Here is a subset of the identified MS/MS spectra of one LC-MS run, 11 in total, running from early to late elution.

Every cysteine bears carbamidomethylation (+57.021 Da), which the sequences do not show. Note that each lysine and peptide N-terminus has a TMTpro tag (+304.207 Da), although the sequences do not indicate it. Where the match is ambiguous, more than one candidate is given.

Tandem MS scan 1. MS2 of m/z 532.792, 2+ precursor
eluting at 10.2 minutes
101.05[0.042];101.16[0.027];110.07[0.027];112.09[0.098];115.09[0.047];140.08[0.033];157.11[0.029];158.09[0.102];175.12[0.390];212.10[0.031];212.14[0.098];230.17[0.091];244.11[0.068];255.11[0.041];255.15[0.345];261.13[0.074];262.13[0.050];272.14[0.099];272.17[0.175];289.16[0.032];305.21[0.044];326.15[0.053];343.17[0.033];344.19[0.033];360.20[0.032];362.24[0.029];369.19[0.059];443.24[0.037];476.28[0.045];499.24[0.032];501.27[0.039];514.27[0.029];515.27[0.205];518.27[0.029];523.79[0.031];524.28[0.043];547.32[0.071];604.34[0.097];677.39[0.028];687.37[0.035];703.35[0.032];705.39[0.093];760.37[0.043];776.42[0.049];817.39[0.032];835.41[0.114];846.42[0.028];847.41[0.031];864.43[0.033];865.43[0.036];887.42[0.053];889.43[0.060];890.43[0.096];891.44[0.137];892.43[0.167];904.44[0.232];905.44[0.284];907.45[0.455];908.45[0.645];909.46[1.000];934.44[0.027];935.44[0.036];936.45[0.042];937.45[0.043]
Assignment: GGGAGTANR (99%)
Peak labels:
112.09 → immonium R-NH3
157.11 → y1-H2O
158.09 → y1-NH3
175.12 → y1
272.14 → y2-NH3
289.16 → y2
305.21 → cleaved tag
343.17 → y3-NH3
360.20 → y3
362.24 → b1
443.24 → y4-H2O
476.28 → b3
518.27 → y5
523.79 → prec-H2O²⁺
524.28 → prec-NH3²⁺
547.32 → b4
604.34 → b5
677.39 → a6
687.37 → b6-H2O
703.35 → y8
705.39 → b6
776.42 → b7

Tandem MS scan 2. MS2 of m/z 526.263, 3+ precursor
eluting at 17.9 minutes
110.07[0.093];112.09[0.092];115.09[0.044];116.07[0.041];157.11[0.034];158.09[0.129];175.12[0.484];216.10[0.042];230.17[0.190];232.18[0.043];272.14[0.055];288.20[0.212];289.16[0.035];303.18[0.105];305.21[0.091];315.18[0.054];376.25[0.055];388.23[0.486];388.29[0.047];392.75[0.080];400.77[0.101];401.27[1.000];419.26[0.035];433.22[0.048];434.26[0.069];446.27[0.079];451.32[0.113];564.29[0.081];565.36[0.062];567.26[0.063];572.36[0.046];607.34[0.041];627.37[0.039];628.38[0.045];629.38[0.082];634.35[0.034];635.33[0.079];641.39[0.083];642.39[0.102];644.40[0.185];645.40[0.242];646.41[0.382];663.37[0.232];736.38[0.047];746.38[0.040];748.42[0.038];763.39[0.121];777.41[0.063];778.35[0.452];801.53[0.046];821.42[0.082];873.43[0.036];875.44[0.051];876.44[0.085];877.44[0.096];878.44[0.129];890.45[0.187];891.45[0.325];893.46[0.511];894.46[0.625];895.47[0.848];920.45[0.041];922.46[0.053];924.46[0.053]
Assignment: DSGATPIHDGM[Oxidation]R (90%)
Peak labels:
110.07 → immonium H
112.09 → immonium R-NH3
157.11 → y1-H2O
158.09 → y1-NH3
175.12 → y1
305.21 → cleaved tag
315.18 → y3-CH4SO
564.29 → b3
567.26 → y5-CH4SO
607.34 → a4
635.33 → b4
736.38 → b5
878.44 → y8-CH4SO

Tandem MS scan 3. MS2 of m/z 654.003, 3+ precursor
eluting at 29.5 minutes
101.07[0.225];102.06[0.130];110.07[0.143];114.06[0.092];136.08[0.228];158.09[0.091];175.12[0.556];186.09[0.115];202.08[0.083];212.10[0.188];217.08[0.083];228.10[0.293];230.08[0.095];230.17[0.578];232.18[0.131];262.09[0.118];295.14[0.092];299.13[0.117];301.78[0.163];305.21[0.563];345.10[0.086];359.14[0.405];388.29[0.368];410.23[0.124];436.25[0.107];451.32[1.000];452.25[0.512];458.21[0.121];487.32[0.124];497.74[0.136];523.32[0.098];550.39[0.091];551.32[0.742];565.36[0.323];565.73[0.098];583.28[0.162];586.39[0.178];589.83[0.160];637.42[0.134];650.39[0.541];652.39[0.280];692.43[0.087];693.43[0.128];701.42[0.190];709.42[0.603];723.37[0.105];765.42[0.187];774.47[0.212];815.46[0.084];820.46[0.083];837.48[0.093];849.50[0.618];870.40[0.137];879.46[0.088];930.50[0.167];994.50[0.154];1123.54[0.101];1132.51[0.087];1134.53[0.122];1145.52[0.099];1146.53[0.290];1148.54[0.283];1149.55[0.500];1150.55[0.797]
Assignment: M[Oxidation]VVDNDEQGSNK (99%)
Peak labels:
101.07 → immonium Q
102.06 → immonium E
305.21 → cleaved tag
345.10 → internal-DND
410.23 → y5-H2O²⁺
451.32 → y1
452.25 → b1
487.32 → b2-CH4SO
523.32 → a2
551.32 → b2
565.36 → y2
586.39 → b3-CH4SO
650.39 → b3
652.39 → y3
701.42 → b4-CH4SO
709.42 → y4
765.42 → b4
815.46 → b5-CH4SO
820.46 → y5-NH3
837.48 → y5
879.46 → b5
994.50 → b6

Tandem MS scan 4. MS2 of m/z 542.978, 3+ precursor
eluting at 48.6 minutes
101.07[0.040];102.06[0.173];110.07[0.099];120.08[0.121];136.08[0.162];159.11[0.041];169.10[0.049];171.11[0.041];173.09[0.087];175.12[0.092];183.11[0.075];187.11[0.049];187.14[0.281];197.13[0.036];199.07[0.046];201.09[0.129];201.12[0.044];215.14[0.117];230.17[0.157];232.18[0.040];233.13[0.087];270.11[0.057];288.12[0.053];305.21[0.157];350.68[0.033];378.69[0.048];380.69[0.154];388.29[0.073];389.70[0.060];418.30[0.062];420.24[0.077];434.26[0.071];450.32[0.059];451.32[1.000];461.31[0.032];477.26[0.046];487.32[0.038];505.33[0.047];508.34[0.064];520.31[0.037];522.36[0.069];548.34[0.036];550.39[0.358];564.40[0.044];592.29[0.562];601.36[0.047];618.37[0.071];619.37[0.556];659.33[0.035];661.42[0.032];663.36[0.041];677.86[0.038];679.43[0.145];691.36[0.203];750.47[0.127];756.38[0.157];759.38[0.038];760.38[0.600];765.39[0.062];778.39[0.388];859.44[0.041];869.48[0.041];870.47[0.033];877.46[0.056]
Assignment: DGDVSVAEVK (99%)
Peak labels:
102.06 → immonium E
159.11 → internal-VS-CO
169.10 → internal-VS-H2O
171.11 → internal-VA
173.09 → internal-AE-CO
187.11 → internal-VS
201.09 → internal-AE
305.21 → cleaved tag
420.24 → b1
451.32 → y1
477.26 → b2
550.39 → y2
592.29 → b3
661.42 → y3-H2O
663.36 → a4
679.43 → y3
691.36 → b4
750.47 → y4
760.38 → b5-H2O
778.39 → b5
859.44 → b6-H2O
877.46 → b6

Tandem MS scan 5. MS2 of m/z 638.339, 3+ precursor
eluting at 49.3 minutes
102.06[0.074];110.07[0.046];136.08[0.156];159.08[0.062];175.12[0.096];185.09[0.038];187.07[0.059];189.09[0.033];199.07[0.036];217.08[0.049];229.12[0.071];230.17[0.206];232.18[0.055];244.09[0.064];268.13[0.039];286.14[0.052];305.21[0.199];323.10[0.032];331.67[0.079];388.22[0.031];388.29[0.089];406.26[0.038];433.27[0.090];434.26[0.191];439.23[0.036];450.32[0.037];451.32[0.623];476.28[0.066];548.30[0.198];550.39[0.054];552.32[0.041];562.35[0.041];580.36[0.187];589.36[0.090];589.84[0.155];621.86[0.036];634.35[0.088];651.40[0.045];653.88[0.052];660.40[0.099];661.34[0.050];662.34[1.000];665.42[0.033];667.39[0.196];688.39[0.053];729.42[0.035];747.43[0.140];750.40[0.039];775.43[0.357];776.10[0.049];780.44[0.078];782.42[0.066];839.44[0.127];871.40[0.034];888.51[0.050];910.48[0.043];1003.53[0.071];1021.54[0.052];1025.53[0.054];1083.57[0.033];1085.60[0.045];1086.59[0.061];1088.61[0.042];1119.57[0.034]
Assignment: ENNIIDAGDSEK (99%)
Peak labels:
102.06 → immonium E
159.08 → internal-DA-CO
187.07 → internal-DA
189.09 → internal-SE-CO
199.07 → internal-SE-H2O
217.08 → internal-SE
229.12 → internal-ID
244.09 → internal-DAG
305.21 → cleaved tag
406.26 → a1
434.26 → b1
451.32 → y1
548.30 → b2
562.35 → y2-H2O
580.36 → y2
634.35 → a3
662.34 → b3
667.39 → y3
747.43 → a4
775.43 → b4
782.42 → y4
839.44 → y5
888.51 → b5
910.48 → y6
1003.53 → b6

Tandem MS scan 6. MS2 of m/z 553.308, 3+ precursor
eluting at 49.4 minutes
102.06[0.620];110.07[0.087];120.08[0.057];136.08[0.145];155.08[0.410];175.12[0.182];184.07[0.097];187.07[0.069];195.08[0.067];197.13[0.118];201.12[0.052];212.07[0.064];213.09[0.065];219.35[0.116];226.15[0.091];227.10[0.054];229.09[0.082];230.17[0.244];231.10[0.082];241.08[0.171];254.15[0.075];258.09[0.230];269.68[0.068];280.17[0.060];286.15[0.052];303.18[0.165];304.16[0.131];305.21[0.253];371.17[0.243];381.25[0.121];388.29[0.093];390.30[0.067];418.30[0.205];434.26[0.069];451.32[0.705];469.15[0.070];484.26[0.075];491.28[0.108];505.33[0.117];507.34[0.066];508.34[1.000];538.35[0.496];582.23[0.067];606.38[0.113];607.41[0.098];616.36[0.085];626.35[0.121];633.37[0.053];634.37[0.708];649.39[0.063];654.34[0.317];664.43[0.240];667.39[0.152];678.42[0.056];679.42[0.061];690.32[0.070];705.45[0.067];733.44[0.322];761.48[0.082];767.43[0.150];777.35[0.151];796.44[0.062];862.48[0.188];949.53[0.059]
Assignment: ISEVEEESK (99%)
Peak labels:
102.06 → immonium E
269.68 → y2²⁺
305.21 → cleaved tag
390.30 → a1
418.30 → b1
451.32 → y1
505.33 → b2
538.35 → y2
606.38 → a3
616.36 → b3-H2O
634.37 → b3
649.39 → y3-H2O
667.39 → y3
705.45 → a4
733.44 → b4
796.44 → y4
862.48 → b5

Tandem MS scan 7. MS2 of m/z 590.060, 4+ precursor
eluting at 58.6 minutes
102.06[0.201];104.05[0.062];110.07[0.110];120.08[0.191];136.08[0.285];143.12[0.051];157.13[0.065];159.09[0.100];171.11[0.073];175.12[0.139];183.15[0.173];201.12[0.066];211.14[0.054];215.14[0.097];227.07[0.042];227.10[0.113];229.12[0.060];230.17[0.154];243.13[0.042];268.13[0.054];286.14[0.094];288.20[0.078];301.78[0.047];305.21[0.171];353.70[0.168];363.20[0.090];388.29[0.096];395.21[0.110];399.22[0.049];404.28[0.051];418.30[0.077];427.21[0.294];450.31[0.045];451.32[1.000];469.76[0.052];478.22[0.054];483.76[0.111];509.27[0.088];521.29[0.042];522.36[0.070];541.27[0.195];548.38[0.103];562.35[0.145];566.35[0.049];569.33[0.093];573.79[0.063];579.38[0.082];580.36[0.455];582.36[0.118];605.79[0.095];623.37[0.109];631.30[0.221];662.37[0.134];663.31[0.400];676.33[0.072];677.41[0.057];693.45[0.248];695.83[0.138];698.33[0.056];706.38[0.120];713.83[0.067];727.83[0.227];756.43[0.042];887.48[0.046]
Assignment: TYHM[Oxidation]IDEDEPILEK (99%)
Peak labels:
102.06 → immonium E
104.05 → immonium M
110.07 → immonium H
136.08 → immonium Y
183.15 → internal-PI-CO
201.12 → internal-ID-CO
211.14 → internal-PI
215.14 → internal-LE-CO
227.10 → internal-EP
229.12 → internal-ID
243.13 → internal-LE
305.21 → cleaved tag
353.70 → b3²⁺
427.21 → b4²⁺
451.32 → y1
483.76 → b5²⁺
541.27 → b6²⁺
562.35 → y2-H2O
569.33 → b2
580.36 → y2
605.79 → b7²⁺
663.31 → b8²⁺
693.45 → y3
706.38 → b3
727.83 → b9²⁺

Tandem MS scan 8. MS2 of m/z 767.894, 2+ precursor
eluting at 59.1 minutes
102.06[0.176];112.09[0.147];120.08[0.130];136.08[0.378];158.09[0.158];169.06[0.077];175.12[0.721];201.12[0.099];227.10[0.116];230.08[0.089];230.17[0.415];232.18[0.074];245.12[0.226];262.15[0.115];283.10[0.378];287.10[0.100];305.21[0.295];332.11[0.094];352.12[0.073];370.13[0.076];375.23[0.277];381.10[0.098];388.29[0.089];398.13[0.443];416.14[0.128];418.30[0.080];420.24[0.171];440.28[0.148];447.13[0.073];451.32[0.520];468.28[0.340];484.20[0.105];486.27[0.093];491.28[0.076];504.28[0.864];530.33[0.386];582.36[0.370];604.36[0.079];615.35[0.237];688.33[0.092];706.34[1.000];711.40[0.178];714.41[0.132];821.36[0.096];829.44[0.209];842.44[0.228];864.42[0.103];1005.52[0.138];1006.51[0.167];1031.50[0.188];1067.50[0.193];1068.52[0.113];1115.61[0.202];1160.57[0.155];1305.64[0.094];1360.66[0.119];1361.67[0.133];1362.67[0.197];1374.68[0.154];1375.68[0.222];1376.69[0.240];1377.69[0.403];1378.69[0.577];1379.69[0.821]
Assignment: YFVDSDEISR (90%)
Peak labels:
102.06 → immonium E
112.09 → immonium R-NH3
120.08 → immonium F
136.08 → immonium Y
158.09 → y1-NH3
175.12 → y1
245.12 → y2-NH3
262.15 → y2
305.21 → cleaved tag
332.11 → internal-SDE
375.23 → y3
440.28 → a1
447.13 → internal-DSDE
468.28 → b1
486.27 → y4-H2O
504.28 → y4
615.35 → b2
688.33 → y6-H2O
706.34 → y6
714.41 → b3
821.36 → y7
829.44 → b4
1031.50 → b6
1067.50 → y9
1360.66 → b9
1361.67 → b9 isotope
1362.67 → b9 2nd isotope

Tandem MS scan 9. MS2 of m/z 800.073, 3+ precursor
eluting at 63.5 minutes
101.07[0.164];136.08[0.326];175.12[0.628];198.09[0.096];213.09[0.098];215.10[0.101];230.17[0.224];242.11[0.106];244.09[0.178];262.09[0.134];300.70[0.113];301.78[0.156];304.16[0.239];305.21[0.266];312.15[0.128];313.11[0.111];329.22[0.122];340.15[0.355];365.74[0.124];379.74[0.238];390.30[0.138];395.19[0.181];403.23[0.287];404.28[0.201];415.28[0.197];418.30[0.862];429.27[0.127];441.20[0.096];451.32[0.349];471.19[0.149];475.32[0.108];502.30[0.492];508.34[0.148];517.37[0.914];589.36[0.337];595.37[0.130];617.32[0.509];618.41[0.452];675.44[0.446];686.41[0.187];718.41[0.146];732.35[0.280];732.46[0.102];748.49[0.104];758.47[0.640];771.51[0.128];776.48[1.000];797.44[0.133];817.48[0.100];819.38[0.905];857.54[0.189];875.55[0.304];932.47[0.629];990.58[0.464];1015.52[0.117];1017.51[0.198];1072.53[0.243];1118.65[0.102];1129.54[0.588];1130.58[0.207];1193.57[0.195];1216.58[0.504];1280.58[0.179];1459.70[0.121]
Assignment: LVTGTVDQSGGM[Oxidation]LSDDVVER (99%)
Peak labels:
101.07 → immonium Q
175.12 → y1
215.10 → internal-VD
244.09 → internal-DQ
262.09 → internal-GGM[Oxidation]
304.16 → y2
305.21 → cleaved tag
390.30 → a1
403.23 → y3
418.30 → b1
502.30 → y4
517.37 → b2
617.32 → y5
618.41 → b3
675.44 → b4
732.35 → y6
748.49 → a5
758.47 → b5-H2O
776.48 → b5
819.38 → y7
857.54 → b6-H2O
875.55 → b6
932.47 → y8
990.58 → b7
1072.53 → y10-CH4SO
1129.54 → y11-CH4SO
1216.58 → y12-CH4SO
1280.58 → y12

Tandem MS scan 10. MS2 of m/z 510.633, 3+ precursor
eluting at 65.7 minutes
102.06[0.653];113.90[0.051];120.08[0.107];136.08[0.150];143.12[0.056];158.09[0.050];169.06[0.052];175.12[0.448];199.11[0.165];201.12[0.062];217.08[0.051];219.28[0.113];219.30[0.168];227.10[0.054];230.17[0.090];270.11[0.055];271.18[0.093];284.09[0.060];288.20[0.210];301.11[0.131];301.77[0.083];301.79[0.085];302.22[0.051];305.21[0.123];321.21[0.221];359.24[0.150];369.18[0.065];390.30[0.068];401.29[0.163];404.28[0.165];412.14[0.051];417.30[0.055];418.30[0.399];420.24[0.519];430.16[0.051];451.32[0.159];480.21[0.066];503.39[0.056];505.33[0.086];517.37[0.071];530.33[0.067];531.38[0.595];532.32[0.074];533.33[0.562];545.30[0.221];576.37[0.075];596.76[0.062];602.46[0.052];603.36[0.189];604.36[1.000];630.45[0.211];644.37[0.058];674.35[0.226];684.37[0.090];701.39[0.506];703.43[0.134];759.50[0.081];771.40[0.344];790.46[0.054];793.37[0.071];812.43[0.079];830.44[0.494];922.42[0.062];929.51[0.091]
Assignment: LLVEPEGEAIR (99%)
Peak labels:
102.06 → immonium E
158.09 → y1-NH3
175.12 → y1
271.18 → y2-NH3
288.20 → y2
305.21 → cleaved tag
359.24 → y3
390.30 → a1
418.30 → b1
503.39 → a2
531.38 → b2
545.30 → y5
602.46 → a3
630.45 → b3
674.35 → y6
759.50 → b4
771.40 → y7
Another precursor seems to contribute: DLAVEGNEIIR, 3+, precursor 511.62. Ions: y3 401.29, y4 530.33, b2 533.33, b3 604.36, y5 644.37, y6 701.39, b4 703.43, y7 830.44, y8 929.51

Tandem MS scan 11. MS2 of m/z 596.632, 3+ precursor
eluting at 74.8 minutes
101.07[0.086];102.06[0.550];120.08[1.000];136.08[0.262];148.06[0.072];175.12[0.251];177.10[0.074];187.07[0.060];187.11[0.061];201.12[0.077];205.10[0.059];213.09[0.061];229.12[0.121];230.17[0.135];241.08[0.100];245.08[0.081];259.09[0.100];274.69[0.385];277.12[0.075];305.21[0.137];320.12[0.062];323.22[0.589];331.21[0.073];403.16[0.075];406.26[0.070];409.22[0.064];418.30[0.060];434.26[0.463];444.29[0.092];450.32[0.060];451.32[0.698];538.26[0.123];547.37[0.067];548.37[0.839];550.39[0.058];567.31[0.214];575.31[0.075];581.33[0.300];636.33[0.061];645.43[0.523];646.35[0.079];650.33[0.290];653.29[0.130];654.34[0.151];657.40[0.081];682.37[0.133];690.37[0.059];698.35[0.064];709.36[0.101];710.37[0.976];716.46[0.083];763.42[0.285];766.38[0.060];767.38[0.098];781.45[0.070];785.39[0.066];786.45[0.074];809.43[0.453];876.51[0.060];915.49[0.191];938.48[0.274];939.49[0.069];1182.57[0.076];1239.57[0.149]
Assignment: FDMSVEEASELAR (90%)
Peak labels:
102.06 → immonium E
120.08 → immonium F
175.12 → y1
305.21 → cleaved tag
567.31 → b2
575.31 → y5
646.35 → y6
698.35 → b3
767.38 → b4-H2O
785.39 → b4

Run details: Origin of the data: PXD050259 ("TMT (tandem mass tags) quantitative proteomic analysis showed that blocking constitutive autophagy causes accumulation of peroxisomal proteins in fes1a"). The sample material stems from Arabidopsis thaliana. Recorded for this sample: material: seedlings; medium: MS solid medium. enzyme=trypsin. Spectra were acquired by HCD fragmentation; the instrument was Q Exactive HF.